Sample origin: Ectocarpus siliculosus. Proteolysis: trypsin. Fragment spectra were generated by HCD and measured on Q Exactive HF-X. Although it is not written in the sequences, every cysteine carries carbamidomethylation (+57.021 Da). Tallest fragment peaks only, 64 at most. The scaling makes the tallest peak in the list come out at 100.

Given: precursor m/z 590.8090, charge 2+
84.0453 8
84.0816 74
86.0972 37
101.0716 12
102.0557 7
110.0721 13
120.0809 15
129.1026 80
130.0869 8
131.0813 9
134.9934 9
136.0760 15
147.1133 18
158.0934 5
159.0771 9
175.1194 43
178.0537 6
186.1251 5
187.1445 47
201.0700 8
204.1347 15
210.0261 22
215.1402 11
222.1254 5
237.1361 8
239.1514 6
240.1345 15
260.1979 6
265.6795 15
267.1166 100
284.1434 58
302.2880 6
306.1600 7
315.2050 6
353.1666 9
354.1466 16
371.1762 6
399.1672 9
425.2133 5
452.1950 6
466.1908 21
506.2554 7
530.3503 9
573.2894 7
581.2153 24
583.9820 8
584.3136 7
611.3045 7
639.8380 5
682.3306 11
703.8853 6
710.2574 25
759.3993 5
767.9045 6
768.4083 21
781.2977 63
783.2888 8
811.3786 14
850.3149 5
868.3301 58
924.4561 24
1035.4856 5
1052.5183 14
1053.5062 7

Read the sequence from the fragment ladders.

The 2+ precursor ion, m/z 590.8090, has neutral mass 1179.603 Da.

The y ladder begins at 19.018 (water plus a proton) and is read from the C-terminus:
y1 175.1194: +156.1016 = R
y3 425.2133: +250.0939 = a gap, perhaps S + Y
y4 611.3045: +186.0912 = W
y5 682.3306: +71.0261 = A
y6 811.3786: +129.0480 = E
y7 924.4561: +113.0775 = L/I
y8 1052.5183: +128.0622 = Q
From: last y ion; to: whole peptide (MH+); difference: 128.09 = K

These singly charged ions give only part of the sequence: KQLEAW[250.0939 Da]R. Mass does not tell L from I, so L stands for either.

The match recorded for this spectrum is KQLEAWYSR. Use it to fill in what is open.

YS accounts for the 250.0939 gap (calc. 250.095).
Peptide mass: 1179.604 Da (calculated).

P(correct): 99%
Fragment matches: immonium K-NH3 84.0816, y1 175.1194, immonium L/I 86.0972, y7 924.4561, immonium Y 136.0760, b2-NH3 240.1345, y8 1052.5183, y6 811.3786, immonium Q 101.0716, y5 682.3306, immonium E-H2O 84.0453, immonium E 102.0557, y4 611.3045, b2-H2O 239.1514, y8-NH3 1035.4856, y1-NH3 158.0934, y3 425.2133